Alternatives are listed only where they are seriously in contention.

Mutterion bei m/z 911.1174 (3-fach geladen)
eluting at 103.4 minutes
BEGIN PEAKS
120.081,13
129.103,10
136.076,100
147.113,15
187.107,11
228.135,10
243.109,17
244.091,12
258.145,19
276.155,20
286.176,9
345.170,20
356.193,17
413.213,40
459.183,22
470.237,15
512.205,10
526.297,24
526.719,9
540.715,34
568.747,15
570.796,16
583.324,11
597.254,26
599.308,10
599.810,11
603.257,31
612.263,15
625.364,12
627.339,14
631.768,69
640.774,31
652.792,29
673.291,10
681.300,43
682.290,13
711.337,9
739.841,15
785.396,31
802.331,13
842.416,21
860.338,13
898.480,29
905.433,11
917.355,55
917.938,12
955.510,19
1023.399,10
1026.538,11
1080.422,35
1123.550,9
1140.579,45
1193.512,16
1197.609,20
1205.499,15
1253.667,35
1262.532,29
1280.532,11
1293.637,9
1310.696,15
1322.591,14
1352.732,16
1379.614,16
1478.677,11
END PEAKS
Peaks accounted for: 147.11 y(1); 276.16 y(2); 413.21 y(3); 526.30 y(4); 625.36 y(5); 785.40 y(6); 898.48 y(7); 1026.54 y(8); 1140.58 y(9); 570.80 y(9)^2; 1253.67 y(10); 627.34 y(10)^2; 1352.73 y(11); 345.17 b(2); 673.29 b(5); 802.33 b(6); 917.36 b(7); 459.18 b(7)^2; 1080.42 b(8); 540.72 b(8)^2; 1193.51 b(9); 597.25 b(9)^2; 1280.53 b(10); 640.77 b(10)^2; 1379.61 b(11); 1478.68 b(12); 739.84 b(12)^2; 129.10 y(1)-H2O; 258.15 y(2)-H2O; 1123.55 y(9)-NH3; 1262.53 b(10)-H2O; 631.77 b(10)-H2O^2; 681.30 b(11)-H2O^2; 905.43 precursor-NH3^3; 187.11 internal SV; 228.14 internal LN; 243.11 internal NQ; 286.18 internal SVV; 356.19 internal LNQ; 136.08 immonium Y
Interpretation: [Carbamidomethyl]-RMPC[Carbamidomethyl]AEDYLSVVLNQLC[Carbamidomethyl]VLHEK
Confidence in the match: 55%
Lower-ranked matches: RM[Carbamidomethyl]PC[Carbamidomethyl]AEDYLSVVLNQLC[Carbamidomethyl]VLHEK 10%

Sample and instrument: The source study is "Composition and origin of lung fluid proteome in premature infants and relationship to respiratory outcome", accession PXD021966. organism=Homo sapiens. Recorded for this sample: material: blood plasma; clinical group: intubated premature infant with lung injury. Digestion protease: trypsin. The mass spectrometer used was Q Exactive, with HCD as the fragmentation method.